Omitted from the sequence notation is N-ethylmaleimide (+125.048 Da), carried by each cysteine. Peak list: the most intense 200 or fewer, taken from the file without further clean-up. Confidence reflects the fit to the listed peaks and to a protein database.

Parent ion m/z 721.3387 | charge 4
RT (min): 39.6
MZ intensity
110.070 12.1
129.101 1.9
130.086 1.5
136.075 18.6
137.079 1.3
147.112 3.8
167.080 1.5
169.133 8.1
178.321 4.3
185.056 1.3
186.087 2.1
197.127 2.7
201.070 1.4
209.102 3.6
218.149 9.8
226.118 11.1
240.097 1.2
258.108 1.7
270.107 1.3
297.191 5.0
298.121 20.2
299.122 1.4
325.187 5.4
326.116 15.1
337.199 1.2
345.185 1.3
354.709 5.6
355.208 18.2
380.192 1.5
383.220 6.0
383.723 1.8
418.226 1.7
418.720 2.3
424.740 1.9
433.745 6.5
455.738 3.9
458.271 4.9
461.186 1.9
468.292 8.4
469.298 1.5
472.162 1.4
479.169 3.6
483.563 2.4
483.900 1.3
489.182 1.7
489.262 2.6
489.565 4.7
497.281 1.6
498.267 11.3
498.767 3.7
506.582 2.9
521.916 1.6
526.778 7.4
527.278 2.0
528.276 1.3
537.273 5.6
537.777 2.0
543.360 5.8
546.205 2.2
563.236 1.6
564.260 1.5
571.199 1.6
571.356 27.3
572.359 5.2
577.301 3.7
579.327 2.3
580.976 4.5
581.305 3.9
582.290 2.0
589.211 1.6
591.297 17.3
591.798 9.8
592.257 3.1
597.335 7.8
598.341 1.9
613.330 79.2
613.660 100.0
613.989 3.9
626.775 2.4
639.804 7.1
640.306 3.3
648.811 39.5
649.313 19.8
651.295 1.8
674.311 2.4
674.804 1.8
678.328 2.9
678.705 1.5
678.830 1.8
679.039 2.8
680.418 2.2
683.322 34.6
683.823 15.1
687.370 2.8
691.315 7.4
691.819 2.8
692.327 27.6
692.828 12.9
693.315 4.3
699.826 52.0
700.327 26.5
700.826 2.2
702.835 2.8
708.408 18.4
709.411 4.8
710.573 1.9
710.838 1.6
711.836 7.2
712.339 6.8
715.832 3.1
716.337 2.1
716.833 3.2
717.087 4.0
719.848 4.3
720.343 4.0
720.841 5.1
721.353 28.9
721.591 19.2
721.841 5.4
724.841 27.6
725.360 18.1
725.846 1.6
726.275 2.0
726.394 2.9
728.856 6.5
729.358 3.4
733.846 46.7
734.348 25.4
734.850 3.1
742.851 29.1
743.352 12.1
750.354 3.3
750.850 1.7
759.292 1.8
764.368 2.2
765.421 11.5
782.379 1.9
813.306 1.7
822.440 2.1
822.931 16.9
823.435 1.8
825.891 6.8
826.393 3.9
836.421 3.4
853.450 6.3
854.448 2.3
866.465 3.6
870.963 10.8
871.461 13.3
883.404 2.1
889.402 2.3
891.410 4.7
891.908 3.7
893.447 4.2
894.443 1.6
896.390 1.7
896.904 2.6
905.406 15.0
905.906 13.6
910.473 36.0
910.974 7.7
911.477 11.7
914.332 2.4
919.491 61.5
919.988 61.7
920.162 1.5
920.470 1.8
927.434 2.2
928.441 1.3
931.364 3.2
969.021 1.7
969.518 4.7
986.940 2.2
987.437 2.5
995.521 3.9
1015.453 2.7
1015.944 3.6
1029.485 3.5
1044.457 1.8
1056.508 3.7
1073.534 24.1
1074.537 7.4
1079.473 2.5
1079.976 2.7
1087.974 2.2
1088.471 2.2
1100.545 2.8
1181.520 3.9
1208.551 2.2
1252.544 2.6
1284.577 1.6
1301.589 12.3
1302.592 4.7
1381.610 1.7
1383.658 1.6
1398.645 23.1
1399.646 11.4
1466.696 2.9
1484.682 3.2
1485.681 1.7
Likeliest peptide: RSTLIHGTEGEDSTPCYGQQEIHAK
Certainty: 99%
Formula: C121H188N36O44S | Calculated monoisotopic mass: 2881.3301 Da | Bond coverage: 22 of 24 | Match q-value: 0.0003 | Measured neutral mass: 2881.326 Da
Identified fragments:
- 699.826: y11++
- 733.846: b14-H2O++
- 648.811: b12++
- 910.473: y8
- 683.322: b13-H2O++
- 742.851: b14++
- 692.327: b13++
- 571.356: b5
- 700.327: y11++ iso1
- 734.348: b14-H2O++ iso1
- 1073.534: y9
- 1398.645: y11
- 298.121: internal-PC-CO
- 649.313: b12++ iso1
- 136.075: immonium Y
- 708.408: b6
- 355.208: y3
- 591.297: b11++
- 326.116: internal-PC
- 683.823: b13-H2O++ iso1
- 905.406: b16++
- 905.906: b16++ iso1
- 692.828: b13++ iso1
- 1301.589: y10
- 743.352: b14++ iso1
- 110.070: immonium H
- 911.477: y8 iso1
- 1399.646: y11 iso1
- 498.267: b9++
- 218.149: y2
- 591.798: b11++ iso1
- 468.292: y4
- 597.335: y5
- 1074.537: y9 iso1
- 691.315: y11-NH3++
- 526.778: b10++
- 639.804: b12-H2O++
- 433.745: b8++
- 853.450: y7
- 383.220: b7++
- 543.360: a5
- 537.273: y9++
- 354.709: b6++
- 572.359: b5 iso1
- 458.271: b4
- 709.411: b6 iso1
- 1302.592: y10 iso1
- 893.447: y8-NH3
- 717.087: parent-NH3++++
- 455.738: y8++
- 995.521: b9
- 147.112: y1
- 498.767: b9++ iso1
- 1056.508: y9-NH3
- 209.102: internal-HA
- 836.421: y7-NH3
- 750.354: y12++
- 640.306: b12-H2O++ iso1
- 1484.682: b14
- 716.833: parent-H2O++++
- 734.850: b14-H2O++ iso2
- 1466.696: b14-H2O
- 691.819: y11-NH3++ iso1
- 1015.453: b18++
- 1079.976: b19++ iso1
- 489.262: b9-H2O++
- 1079.473: b19++
- 987.437: b17++ iso1
- 418.720: y7-NH3++
- 854.448: y7 iso1
- 579.327: y5-H2O
- 700.826: y11++ iso2
- 680.418: a6
- 986.940: b17++
- 1087.974: y19++
- 1088.471: y19++ iso1
- 186.087: internal-GQ
- 582.290: b11-H2O++
- 537.777: y9++ iso1
- 527.278: b10++ iso1
- 129.101: y1-H2O
- 424.740: b8-H2O++
- 782.379: b15-H2O++
- 598.341: y5 iso1
- 651.295: y10++
- 383.723: b7++ iso1
- 418.226: y7-H2O++
- 258.108: internal-QE
- 1381.610: y11-NH3
- 750.850: y12++ iso1
- 489.182: internal-PCY
- 1485.681: b14 iso1
- 1284.577: y10-NH3
- 894.443: y8-NH3 iso1
- 1383.658: b13
- 380.192: internal-EIH
- 469.298: y4 iso1
- 130.086: y1-NH3
- 299.122: internal-PC-CO iso1
- 137.079: immonium Y iso1
- 345.185: b3
- 240.097: internal-QE-H2O
- 337.199: y3-H2O

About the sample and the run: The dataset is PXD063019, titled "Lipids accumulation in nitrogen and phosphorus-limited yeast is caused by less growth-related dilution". The study covers Yarrowia lipolytica and Rhodotorula toruloides. Sample conditions: strain: IFO0880; material: cells; method: label-free data-dependent acquisition, Orbitrap Fusion Lumos. The digesting enzyme was trypsin. Precursor fragmentation: HCD.